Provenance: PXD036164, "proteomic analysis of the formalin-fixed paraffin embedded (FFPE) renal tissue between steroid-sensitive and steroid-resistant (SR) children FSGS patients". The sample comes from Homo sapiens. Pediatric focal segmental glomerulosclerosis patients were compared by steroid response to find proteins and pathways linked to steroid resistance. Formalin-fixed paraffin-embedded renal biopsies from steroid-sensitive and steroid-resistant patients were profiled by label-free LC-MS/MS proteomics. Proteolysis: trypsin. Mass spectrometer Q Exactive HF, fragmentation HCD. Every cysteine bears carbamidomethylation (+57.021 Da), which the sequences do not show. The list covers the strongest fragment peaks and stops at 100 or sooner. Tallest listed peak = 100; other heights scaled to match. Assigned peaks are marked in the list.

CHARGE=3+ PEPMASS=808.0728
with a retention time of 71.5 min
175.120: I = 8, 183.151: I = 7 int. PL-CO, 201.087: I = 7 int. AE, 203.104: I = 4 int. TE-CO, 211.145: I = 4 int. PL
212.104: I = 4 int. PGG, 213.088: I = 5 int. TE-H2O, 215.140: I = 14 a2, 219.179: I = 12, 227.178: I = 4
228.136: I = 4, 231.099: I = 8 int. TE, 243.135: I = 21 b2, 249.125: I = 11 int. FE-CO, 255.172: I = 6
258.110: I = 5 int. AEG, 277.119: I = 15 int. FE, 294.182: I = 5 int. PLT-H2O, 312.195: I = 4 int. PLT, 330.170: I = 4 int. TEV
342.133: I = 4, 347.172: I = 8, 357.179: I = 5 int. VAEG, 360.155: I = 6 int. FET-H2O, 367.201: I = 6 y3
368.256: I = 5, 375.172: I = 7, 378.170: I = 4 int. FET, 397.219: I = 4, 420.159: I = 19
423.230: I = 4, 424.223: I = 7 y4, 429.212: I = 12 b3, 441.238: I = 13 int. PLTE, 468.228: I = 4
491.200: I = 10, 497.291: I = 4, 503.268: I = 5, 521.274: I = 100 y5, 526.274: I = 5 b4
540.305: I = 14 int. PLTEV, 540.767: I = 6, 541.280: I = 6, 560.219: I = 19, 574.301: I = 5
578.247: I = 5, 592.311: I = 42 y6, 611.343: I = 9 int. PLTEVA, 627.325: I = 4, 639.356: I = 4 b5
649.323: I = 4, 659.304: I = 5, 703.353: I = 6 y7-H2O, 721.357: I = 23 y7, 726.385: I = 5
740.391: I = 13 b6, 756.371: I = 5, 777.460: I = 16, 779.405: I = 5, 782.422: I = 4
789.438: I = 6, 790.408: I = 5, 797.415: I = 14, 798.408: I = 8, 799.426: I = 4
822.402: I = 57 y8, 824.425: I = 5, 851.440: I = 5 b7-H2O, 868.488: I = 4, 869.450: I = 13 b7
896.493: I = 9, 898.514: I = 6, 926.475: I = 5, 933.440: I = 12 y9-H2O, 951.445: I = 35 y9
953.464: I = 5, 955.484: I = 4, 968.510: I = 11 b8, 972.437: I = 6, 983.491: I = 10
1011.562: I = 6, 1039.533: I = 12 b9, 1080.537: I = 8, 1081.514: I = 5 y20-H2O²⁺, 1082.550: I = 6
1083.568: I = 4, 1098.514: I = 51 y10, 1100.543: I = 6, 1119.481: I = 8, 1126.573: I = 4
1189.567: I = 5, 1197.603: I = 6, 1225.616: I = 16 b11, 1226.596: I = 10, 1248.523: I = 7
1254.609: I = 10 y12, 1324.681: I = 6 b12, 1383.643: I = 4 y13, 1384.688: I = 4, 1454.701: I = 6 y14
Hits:
  LEWPLTEVAEGVFETEAPGGYK (confidence 0.99)
Modified residues: none | Elemental formula: C112H164N24O36 | Share of listed intensity explained: 63% | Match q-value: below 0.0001 | Protein: Glyoxalase domain-containing protein 4 (GLOD4, Q9HC38) | Stretches of unproven order: L1-E2, G20-K22